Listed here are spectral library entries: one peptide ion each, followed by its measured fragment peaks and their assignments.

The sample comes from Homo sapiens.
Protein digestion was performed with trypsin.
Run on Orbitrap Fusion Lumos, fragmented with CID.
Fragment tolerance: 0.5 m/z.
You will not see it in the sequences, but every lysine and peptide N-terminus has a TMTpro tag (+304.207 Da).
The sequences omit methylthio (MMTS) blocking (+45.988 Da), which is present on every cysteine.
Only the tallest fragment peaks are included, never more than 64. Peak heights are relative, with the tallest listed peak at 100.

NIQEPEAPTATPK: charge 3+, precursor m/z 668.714
227.14 4
252.13 4
274.56 7
298.08 7
351.97 3
353.05 3
371.17 9
450.90 50 <y6-18(2+)>
459.70 24 <y6(2+)>
460.35 6
478.18 4
486.32 15 <y7-18(2+)>
495.30 5 <y7(2+)>
508.26 8 <b6(2+)>
532.31 3 <b2>
534.86 3
543.90 18 <b7(2+)>
547.39 4
548.36 100 <y2>
549.39 15 <y2 iso1>
560.25 5
567.31 3
574.03 3
579.14 5
588.07 5
599.43 15 <y9-18(2+)>
608.43 13 <y9(2+)>
619.55 4
622.76 6
630.39 3
631.53 6
633.85 4 <b9-18(2+)>
635.92 7
643.10 4
647.04 3
648.31 4
649.38 32 <y3>
650.41 15 <y3 iso1>
651.38 4
655.47 4
656.88 19
659.45 7
660.36 9 <b3>
662.67 32 <prec-18(3+)>
663.67 3
678.48 12 <b10(2+)>
715.11 6
720.06 21 <b11-18(2+)>
728.08 3
729.06 100 <b11(2+)>
788.57 5
789.39 48 <b4>
790.38 11 <b4 iso1>
818.96 4
900.53 15 <y6-18>
901.43 4 <y6-18 iso1>
916.16 3
918.57 12 <y6>
1015.47 8 <b6>
1016.44 4 <b6 iso1>
1068.54 3 <b7-18>
1086.57 53 <b7>
1087.51 18 <b7 iso1>
1180.55 3
Estimated probability: 0.99

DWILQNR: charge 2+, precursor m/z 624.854
360.28 16
417.05 17
420.25 85 <b1>
451.29 46
459.32 24
484.34 15
499.72 12
509.39 14
523.98 12
530.55 20
547.24 16
548.28 26
550.41 11
556.56 21
565.37 12
570.24 11
574.68 24
575.45 14
577.67 11
580.47 25
581.76 21
591.55 12
597.33 22
603.79 34
604.98 21
606.55 28
607.34 30
608.50 80
609.57 18
613.92 59
615.55 59 <prec-18(2+)>
616.38 73
618.68 40
633.40 12
639.15 17
641.52 12
651.00 14
662.45 12
663.51 13
679.92 16
682.63 12
711.22 20
715.21 14
719.38 34 <b3>
720.72 13
750.15 11
791.47 12
821.43 11
829.41 100 <y6>
830.52 15 <y6 iso1>
832.45 27 <b4>
856.63 13
858.64 16
859.38 11
960.49 12 <b5>
1019.49 16
1074.48 18 <b6>
1087.47 37
1088.56 71
1089.54 44
1090.61 40
1092.56 19
1093.57 72
1094.58 53
Estimated probability: 0.95

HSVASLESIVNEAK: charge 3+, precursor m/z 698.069
318.40 5
420.19 4
451.27 64 <y1>
452.25 11 <y1 iso1>
502.63 9
514.89 10 <b7(2+)>
521.04 5
522.34 43 <y2>
523.35 10 <y2 iso1>
548.46 5
549.52 7
550.33 5
552.40 7
558.37 7 <b8(2+)>
560.18 6
565.98 5
592.06 5
606.00 41 <b9-18(2+)>
606.88 9
614.85 15 <b9(2+)>
615.62 12
633.19 6
647.45 7
651.32 10 <y3>
652.33 7
661.30 5
664.44 44 <b10(2+)>
665.24 21
667.16 8
670.40 8
676.75 6
681.06 8
684.24 7
686.20 5
689.44 13
721.76 15 <b11(2+)>
734.48 7
741.36 8
742.18 5
747.35 4 <y4-18>
748.44 5 <y4-17>
765.41 34 <y4>
766.40 9 <y4 iso1>
781.26 5
786.15 100 <b12(2+)>
786.90 12
799.06 5
813.50 13
821.62 60 <b13(2+)>
822.45 14
830.56 6
839.54 13
847.49 9 <y5-17>
848.54 11
849.42 9
864.48 14 <y5>
865.49 5 <y5 iso1>
922.10 11
948.57 5
969.29 5
971.72 15
1029.67 7
1077.97 5
1240.67 7
Estimated probability: 0.99

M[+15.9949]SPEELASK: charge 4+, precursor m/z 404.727
269.65 5
350.88 2
351.60 1
360.26 9
383.35 3 <b4(2+)>
389.28 10
391.71 2
393.09 2
396.09 38
398.73 4
400.29 100 <prec-18(4+)>
401.14 3
451.36 7 <y1>
452.28 2
469.57 1
475.51 3
538.34 2 <y2>
539.79 3
540.46 1
Estimated probability: 0.98

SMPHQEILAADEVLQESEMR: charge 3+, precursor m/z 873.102
435.16 26 <y3>
443.46 25 <b5(2+)>
451.28 24
507.87 43 <b6(2+)>
522.37 36 <y4>
550.99 15
564.37 73 <b7(2+)>
565.39 17
620.79 72 <b8(2+)>
621.43 37
634.23 24 <y5-17>
651.15 18 <y5>
656.55 98 <b9(2+)>
692.01 64 <b10(2+)>
749.62 56 <b11(2+)>
757.33 17 <b4>
779.27 59 <y6>
780.23 31 <y6 iso1>
790.28 23
795.26 17
798.74 15
804.52 21
814.14 64 <b12(2+)>
819.70 16
828.83 24
835.54 14
849.60 16
853.88 24
855.51 63
856.50 26
857.69 21
861.44 81
863.64 100 <b13(2+)>
864.45 61
892.41 38 <y7>
893.41 17 <y7 iso1>
920.29 47 <b14(2+)>
927.54 16
933.92 18
942.65 17
984.18 60 <b15(2+)>
990.47 15
991.34 15
992.35 38
993.23 21
1014.29 17
1020.88 15
1048.37 23 <y18(2+) or b16(2+)>
1049.10 55
1053.57 16
1062.70 14
1092.28 63 <b17(2+)>
1101.05 34
1115.60 19
1120.52 18 <y9>
1156.74 39 <b18(2+)>
1158.12 80
1222.84 46
1235.53 22 <y10>
1236.51 27
1306.53 26 <y11>
1307.61 33
1377.61 27 <y12>
1490.83 20 <y13>
Estimated probability: 0.99